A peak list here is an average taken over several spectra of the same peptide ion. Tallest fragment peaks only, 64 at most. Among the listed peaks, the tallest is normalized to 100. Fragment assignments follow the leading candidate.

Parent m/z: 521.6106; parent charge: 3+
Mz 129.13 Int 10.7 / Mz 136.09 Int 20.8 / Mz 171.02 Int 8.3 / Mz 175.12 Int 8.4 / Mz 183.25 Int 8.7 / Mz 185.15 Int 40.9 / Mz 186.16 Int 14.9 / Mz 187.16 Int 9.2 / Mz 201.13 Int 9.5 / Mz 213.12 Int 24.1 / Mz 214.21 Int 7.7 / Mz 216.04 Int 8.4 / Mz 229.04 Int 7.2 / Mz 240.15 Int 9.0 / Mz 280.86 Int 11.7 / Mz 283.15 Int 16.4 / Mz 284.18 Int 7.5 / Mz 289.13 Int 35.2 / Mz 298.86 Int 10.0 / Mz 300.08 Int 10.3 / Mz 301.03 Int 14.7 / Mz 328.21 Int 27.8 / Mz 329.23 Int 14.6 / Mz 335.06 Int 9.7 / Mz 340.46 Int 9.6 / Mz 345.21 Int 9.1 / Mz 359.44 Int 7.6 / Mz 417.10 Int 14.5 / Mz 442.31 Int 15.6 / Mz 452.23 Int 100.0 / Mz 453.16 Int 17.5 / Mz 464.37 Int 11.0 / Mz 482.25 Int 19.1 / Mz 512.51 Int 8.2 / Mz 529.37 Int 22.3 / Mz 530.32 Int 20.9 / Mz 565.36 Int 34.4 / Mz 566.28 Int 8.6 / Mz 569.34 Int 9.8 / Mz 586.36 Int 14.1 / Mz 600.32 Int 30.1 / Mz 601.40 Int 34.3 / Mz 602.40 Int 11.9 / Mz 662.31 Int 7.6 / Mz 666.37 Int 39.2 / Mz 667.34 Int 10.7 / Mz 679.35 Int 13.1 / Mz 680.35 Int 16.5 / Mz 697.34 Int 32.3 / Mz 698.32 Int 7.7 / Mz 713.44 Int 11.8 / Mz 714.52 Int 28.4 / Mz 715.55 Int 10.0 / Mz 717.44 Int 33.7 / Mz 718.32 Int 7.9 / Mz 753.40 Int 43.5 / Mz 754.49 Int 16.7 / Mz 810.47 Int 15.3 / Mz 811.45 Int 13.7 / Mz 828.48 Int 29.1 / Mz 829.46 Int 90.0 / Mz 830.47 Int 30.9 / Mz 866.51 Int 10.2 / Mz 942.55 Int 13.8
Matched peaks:
ion	m/z
y4	452.23
y7	753.40
y6	666.37
y3	289.13
y5	565.36
b6	697.34
immonium Y	136.09
b4	482.25
y4 isotope	453.16
y7 isotope	754.49
b6-NH3	680.35
y5++	283.15
b7	810.47
b6-H2O	679.35
y6 isotope	667.34
y8	866.51
b5	569.34
b2	240.15
y5 isotope	566.28
y1	175.12
b6 isotope	698.32
y12++	662.31
Best match: Q(pyro)KLESQISTLYGGR, 99%
PTMs: cyclisation to pyroglutamate on Q1
Monoisotopic mass: 1561.8100 Da
Matched intensity: 40%
Bonds covered: 10 of 13
Organism: Escherichia coli
Stretches of unproven order: Q1-K2, L3-E4

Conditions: The origin of the sample is Escherichia coli. Fragmentation type: HCD. Fragment masses are of low resolution, good to about 0.5 m/z.